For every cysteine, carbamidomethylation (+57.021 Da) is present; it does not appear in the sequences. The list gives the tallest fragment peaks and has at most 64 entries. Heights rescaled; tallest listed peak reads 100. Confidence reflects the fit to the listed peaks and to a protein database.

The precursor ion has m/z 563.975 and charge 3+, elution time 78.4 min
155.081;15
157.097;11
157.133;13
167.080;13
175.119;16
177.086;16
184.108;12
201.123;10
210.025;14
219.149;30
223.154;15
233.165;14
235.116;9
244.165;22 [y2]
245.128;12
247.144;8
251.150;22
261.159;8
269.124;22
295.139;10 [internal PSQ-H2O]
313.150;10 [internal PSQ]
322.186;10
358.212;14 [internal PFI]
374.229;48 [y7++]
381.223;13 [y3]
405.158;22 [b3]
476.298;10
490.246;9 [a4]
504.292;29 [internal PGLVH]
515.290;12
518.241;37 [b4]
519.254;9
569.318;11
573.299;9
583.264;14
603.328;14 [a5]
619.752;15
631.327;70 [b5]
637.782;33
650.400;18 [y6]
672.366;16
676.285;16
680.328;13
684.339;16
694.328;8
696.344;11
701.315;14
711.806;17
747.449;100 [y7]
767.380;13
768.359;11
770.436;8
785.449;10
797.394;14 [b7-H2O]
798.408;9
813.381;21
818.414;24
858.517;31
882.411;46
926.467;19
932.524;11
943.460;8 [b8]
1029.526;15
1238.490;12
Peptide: CPFILPSQPGLVHPK
Confidence in the match: secure, 99%
Modifications: only the fixed ones; Formula: C79H124N20O19S; Calculated mass: 1688.9072 Da; Explained intensity: 38%; Bond coverage: 7 of 14; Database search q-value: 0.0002; From protein: Delta(24)-sterol reductase (Dhcr24, A0A8C2N0T1); Measured neutral mass: 1688.903 Da; Cleavage: one end was not made by the enzyme; Residues whose order the peaks leave open: C1-F3, P6-Q8, G10-V12, P14-K15

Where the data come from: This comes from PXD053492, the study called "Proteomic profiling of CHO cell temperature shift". The biological source of the sample is Cricetulus griseus. Conditions of this sample: strain: CHO-K1 (monoclonal antibody producing); material: cells; medium: SFM-II; treatment: 37 °C (no shift). Digestion of the proteins employed trypsin. Instrument = Orbitrap Eclipse; fragmentation = HCD.